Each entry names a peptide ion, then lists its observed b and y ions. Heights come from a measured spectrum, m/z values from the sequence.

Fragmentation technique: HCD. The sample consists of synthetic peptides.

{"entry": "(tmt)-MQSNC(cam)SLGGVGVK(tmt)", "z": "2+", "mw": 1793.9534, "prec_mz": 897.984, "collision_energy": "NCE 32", "ions": [[361.21,549,"b1"],[376.28,999,"y1"],[475.34,150,"y2"],[489.27,420,"b2"],[532.37,789,"y3"],[576.30,160,"b3"],[631.43,140,"y4"],[688.46,250,"y5"],[690.34,270,"b4"],[745.48,679,"y6"],[850.37,220,"b5"],[858.56,230,"y7"],[937.41,270,"b6"],[945.59,190,"y8"],[1050.49,310,"b7"],[1105.62,160,"y9"],[1107.51,180,"b8"],[1164.53,270,"b9"],[1219.67,130,"y10"],[1263.60,290,"b10"],[1306.70,270,"y11"],[1320.62,210,"b11"],[1419.69,260,"b12"],[1434.76,170,"y12"]]}

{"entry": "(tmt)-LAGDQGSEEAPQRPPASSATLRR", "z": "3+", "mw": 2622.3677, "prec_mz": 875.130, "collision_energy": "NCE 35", "ions": [[175.12,999,"y1"],[331.22,24,"y2"],[343.25,268,"b1"],[414.29,122,"b2"],[471.31,49,"b3"],[528.30,49,"y10++"],[586.34,414,"b4"],[714.40,73,"b5"],[718.91,24,"y13++"],[754.43,122,"y14++"],[771.42,97,"b6"],[784.90,195,"b13++"],[818.95,49,"y15++"],[858.45,49,"b7"],[987.49,122,"b8"],[1004.50,24,"b18++"],[1019.52,97,"y19++"],[1040.02,24,"b19++"],[1055.60,97,"y10"],[1116.54,244,"b9"],[1141.07,73,"y22++"],[1147.08,49,"b21++"],[1187.57,171,"b10"],[1225.14,317,"b22++"],[1412.69,24,"b12"]]}

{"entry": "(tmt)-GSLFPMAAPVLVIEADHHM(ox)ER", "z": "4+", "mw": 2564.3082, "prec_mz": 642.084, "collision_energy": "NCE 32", "ions": [[175.12,30,"y1"],[363.16,20,"y5++"],[374.22,40,"b2"],[451.20,20,"y3"],[456.19,20,"y7++"],[487.31,380,"b3"],[520.71,20,"y8++"],[521.26,80,"y13+++"],[544.94,10,"y14+++"],[577.26,60,"y9++"],[588.26,50,"y4"],[626.79,90,"y10++"],[634.38,999,"b4"],[644.65,80,"y17+++"],[683.33,190,"y11++"],[725.31,70,"y5"],[732.87,40,"y12++"],[781.39,470,"y13++"],[816.91,120,"y14++"],[840.34,40,"y6"],[852.43,220,"y15++"],[862.47,80,"b6"],[911.38,50,"y7"],[917.95,80,"y16++"],[933.51,70,"b7"],[966.48,60,"y17++"],[1004.54,80,"b8"],[1040.42,80,"y8"],[1153.51,110,"y9"],[1252.57,50,"y10"],[1365.66,20,"y11"],[1561.78,10,"y13"]]}

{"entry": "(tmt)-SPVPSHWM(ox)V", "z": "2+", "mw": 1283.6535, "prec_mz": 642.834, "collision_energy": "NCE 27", "ions": [[265.12,160,"y2"],[317.20,170,"b1"],[417.74,659,"b6++"],[451.20,420,"y3"],[510.78,839,"b7++"],[513.32,460,"b3"],[584.29,999,"b8++"],[588.26,100,"y4"],[697.41,200,"b5"],[772.34,200,"y6"],[834.47,619,"b6"],[968.47,50,"y8"],[1020.55,60,"b7"]]}

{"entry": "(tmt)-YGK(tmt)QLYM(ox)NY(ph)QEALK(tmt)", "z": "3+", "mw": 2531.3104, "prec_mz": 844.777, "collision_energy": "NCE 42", "ions": [[376.28,999,"y1"],[393.23,220,"b1"],[404.26,140,"b3++"],[450.26,100,"b2"],[468.29,619,"b4++"],[489.36,470,"y2"],[524.83,579,"b5++"],[560.40,529,"y3"],[606.36,480,"b6++"],[679.88,30,"b7++"],[689.44,310,"y4"],[736.90,50,"b8++"],[807.51,110,"b3"],[817.50,160,"y5"],[935.57,130,"b4"],[1048.66,80,"b5"],[1060.53,40,"y6"],[1174.57,30,"y7"],[1211.72,50,"b6"]]}

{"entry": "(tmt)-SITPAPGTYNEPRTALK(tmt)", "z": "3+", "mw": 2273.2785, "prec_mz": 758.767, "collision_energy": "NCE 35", "ions": [[317.20,440,"b1"],[376.28,190,"y1"],[430.29,390,"b2"],[457.80,999,"y6++"],[489.36,80,"y2"],[522.32,20,"y7++"],[531.33,539,"b3"],[560.40,80,"y3"],[579.35,20,"y8++"],[628.39,10,"b4"],[660.88,20,"y9++"],[661.44,110,"y4"],[699.42,340,"b5"],[711.40,20,"y10++"],[739.91,20,"y11++"],[788.44,330,"y12++"],[807.43,20,"b13++"],[823.96,70,"y13++"],[853.50,20,"b7"],[872.48,450,"y14++"],[893.47,10,"b15++"],[923.01,170,"y15++"],[950.01,10,"b16++"],[954.55,40,"b8"],[979.55,50,"y16++"],[1117.61,10,"b9"],[1157.68,10,"y8"],[1231.65,20,"b10"],[1320.75,10,"y9"],[1360.69,80,"b11"],[1421.80,20,"y10"],[1478.82,10,"y11"],[1575.87,60,"y12"],[1646.91,10,"y13"],[1743.96,30,"y14"]]}

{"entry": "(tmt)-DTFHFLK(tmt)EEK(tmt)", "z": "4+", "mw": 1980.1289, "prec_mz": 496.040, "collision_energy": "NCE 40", "ions": [[345.20,220,"b1"],[365.69,270,"b4++"],[376.28,220,"y1"],[439.22,30,"b5++"],[446.24,579,"b2"],[449.93,20,"b7+++"],[463.61,20,"y7+++"],[496.31,490,"y4++"],[505.32,140,"y2"],[552.86,509,"y5++"],[593.31,999,"b3"],[626.39,529,"y6++"],[634.36,200,"y3"],[694.92,50,"y7++"],[730.37,160,"b4"]]}

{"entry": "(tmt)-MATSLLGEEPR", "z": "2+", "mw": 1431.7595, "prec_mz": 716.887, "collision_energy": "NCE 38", "ions": [[175.12,180,"y1"],[272.17,999,"y2"],[361.21,220,"b1"],[401.21,80,"y3"],[432.25,150,"b2"],[530.26,10,"y4"],[533.30,100,"b3"],[587.28,40,"y5"],[620.33,180,"b4"],[700.36,40,"y6"],[733.41,260,"b5"],[813.45,20,"y7"],[846.50,120,"b6"],[900.48,50,"y8"],[903.52,90,"b7"],[1001.53,40,"y9"],[1032.56,100,"b8"],[1072.56,90,"y10"],[1161.60,80,"b9"]]}

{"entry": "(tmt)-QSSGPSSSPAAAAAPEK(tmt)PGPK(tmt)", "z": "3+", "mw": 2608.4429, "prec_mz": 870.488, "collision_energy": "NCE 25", "ions": [[358.23,160,"b1"],[376.28,30,"y1"],[445.26,70,"b2"],[473.33,50,"y2"],[492.83,300,"y5++"],[530.35,30,"y3"],[532.29,90,"b3"],[589.31,110,"b4"],[605.88,869,"y7++"],[627.40,789,"y4"],[641.40,300,"y8++"],[712.44,90,"y10++"],[747.96,60,"y11++"],[773.40,70,"b6"],[832.00,200,"y13++"],[860.43,130,"b7"],[947.46,270,"b8"],[992.03,999,"b17++"],[1069.07,50,"b19++"],[1083.10,50,"y19++"],[1115.55,40,"b10"],[1126.62,160,"y20++"],[1210.76,679,"y7"],[1328.66,100,"b13"],[1352.83,60,"y9"],[1399.70,240,"b14"],[1625.80,40,"b16"]]}

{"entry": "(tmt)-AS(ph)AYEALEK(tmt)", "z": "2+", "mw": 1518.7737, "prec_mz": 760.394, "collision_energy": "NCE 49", "ions": [[301.21,999,"b1"],[376.28,709,"y1"],[468.21,50,"b2"],[505.32,250,"y2"],[618.40,100,"y3"],[689.44,90,"y4"],[818.48,30,"y5"],[981.55,20,"y6"]]}

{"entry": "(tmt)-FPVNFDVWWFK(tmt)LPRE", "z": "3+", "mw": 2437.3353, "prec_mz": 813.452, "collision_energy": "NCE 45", "ions": [[148.06,20,"y1"],[304.16,30,"y2"],[377.24,999,"b1"],[401.21,250,"y3"],[474.29,130,"b2"],[514.30,120,"y4"],[573.36,290,"b3"],[602.86,30,"y7++"],[687.40,390,"b4"],[695.90,60,"y8++"],[745.43,80,"y9++"],[834.47,50,"b5"],[871.56,110,"y5"],[949.50,440,"b6"],[1018.62,100,"y6"],[1048.57,100,"b7"],[1204.70,120,"y7"],[1390.78,50,"y8"],[1489.85,40,"y9"],[1604.88,40,"y10"]]}

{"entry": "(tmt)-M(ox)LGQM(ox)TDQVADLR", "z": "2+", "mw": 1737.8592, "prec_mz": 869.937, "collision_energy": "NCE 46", "ions": [[175.12,370,"y1"],[288.20,999,"y2"],[377.21,50,"b1"],[403.23,20,"y3"],[474.27,20,"y4"],[490.29,10,"b2"],[547.31,20,"b3"],[573.34,20,"y5"],[675.37,20,"b4"],[701.39,130,"y6"],[816.42,90,"y7"],[917.47,20,"y8"]]}

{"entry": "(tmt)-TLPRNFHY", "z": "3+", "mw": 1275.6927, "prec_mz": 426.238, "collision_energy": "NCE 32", "ions": [[182.08,280,"y1"],[319.14,100,"y2"],[331.22,190,"b1"],[349.23,220,"b4++"],[406.25,769,"b5++"],[417.21,20,"y6++"],[444.30,280,"b2"],[473.75,10,"y7++"],[479.79,999,"b6++"],[548.32,549,"b7++"],[580.25,20,"y4"],[811.50,30,"b5"],[833.41,50,"y6"],[958.57,70,"b6"]]}

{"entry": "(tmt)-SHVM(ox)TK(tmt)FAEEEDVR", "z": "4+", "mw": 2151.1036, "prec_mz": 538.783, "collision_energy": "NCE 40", "ions": [[175.12,250,"y1"],[227.63,180,"b2++"],[274.19,999,"y2"],[277.17,130,"b3++"],[317.20,200,"b1"],[350.69,100,"b4++"],[386.90,90,"b6+++"],[389.21,50,"y3"],[401.21,10,"b5++"],[435.92,50,"b7+++"],[454.26,849,"b2"],[459.60,20,"b8+++"],[518.26,50,"y4"],[553.33,110,"b3"],[579.84,10,"b6++"],[647.30,90,"y5"],[676.36,50,"y9++"],[726.88,50,"y10++"],[776.34,100,"y6"],[800.40,10,"y11++"],[801.41,10,"b5"],[847.38,90,"y7"],[994.45,70,"y8"]]}